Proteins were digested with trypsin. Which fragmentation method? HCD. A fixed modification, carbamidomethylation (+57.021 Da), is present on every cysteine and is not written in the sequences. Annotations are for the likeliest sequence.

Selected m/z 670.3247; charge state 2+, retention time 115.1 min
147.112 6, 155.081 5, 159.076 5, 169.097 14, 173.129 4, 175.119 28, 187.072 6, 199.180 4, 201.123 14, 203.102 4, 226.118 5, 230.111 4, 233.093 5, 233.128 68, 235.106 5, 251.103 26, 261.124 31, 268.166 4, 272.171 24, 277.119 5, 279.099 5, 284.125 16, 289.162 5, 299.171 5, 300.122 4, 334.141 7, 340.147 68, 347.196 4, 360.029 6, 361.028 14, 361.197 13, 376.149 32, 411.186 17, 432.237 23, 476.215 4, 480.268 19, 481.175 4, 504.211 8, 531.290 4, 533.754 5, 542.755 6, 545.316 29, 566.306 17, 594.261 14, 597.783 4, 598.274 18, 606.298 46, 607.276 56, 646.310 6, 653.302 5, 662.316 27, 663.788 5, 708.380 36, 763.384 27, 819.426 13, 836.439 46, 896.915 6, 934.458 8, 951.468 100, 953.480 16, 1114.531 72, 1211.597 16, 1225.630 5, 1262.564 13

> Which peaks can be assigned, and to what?
175.119 y1 | 226.118 b3 | 361.197 y2 | 376.149 internal PYD | 432.237 y3 | 476.215 a5 | 504.211 b5 | 545.316 y4 | 597.783 y9-NH3^2 | 606.298 y9^2 | 708.380 y5 | 819.426 y6-NH3 | 836.439 y6 | 934.458 y7-NH3 | 951.468 y7 | 1114.531 y8 | 1211.597 y9

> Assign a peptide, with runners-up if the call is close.
GAPYDQYLAWR (confidence 99%)

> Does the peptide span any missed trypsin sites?
No missed cleavages.